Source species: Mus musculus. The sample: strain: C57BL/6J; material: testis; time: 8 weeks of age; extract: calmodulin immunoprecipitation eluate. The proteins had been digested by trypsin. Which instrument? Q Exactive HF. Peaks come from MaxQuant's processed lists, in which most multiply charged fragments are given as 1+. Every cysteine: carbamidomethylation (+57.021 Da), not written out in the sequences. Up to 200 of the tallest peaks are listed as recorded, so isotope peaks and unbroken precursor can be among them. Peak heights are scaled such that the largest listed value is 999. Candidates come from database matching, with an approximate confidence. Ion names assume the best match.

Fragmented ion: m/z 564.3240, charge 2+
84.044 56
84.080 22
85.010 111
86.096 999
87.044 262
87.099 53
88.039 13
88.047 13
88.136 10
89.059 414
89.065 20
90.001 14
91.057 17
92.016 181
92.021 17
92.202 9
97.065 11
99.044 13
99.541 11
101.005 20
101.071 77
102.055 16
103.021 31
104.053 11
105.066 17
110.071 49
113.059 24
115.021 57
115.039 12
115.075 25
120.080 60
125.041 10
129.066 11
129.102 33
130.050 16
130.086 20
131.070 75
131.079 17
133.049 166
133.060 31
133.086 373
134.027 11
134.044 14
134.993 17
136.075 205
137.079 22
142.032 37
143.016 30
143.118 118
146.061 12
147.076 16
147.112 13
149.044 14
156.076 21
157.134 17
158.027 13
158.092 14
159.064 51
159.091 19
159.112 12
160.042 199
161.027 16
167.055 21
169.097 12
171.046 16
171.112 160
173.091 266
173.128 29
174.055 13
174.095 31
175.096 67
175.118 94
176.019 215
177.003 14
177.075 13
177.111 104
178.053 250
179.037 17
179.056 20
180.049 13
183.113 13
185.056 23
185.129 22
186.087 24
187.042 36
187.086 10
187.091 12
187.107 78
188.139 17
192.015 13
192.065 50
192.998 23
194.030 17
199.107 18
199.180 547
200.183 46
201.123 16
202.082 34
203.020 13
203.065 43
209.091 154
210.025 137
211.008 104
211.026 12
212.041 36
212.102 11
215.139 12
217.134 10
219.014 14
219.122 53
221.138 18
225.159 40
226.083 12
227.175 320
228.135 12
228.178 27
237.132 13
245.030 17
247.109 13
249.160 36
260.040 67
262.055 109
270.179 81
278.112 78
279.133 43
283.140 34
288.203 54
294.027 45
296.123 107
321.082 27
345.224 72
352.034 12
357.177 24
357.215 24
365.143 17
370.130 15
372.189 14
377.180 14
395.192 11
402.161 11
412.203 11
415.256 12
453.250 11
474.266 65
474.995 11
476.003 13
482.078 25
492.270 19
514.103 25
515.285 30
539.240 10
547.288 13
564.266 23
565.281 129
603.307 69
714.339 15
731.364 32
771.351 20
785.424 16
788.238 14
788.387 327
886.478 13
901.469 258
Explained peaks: 175.118: y1; 288.203: y2; 345.224: y3; 474.266: y4; 603.307: y5; 731.364: y6; 788.387: y7; 901.469: y8; 227.175: b2; 158.092: y1-NH3; 714.339: y6-NH3; 357.177: y6-H2O 2+; 771.351: y7-NH3; 199.180: a2; 84.044: imm(E-H2O); 86.096: imm(L/I); 101.071: imm(Q); 102.055: imm(E); 87.099: imm(L/I) 13C; 200.183: a2 13C; 228.178: b2 13C
Rank 1: LLLGQEEGLR - confident, 99%
Mods: none
Molecular formula: C49H86N14O16
Precursor error: -1.0 ppm
Bond coverage: 8 of 9
Stretches of unproven order: none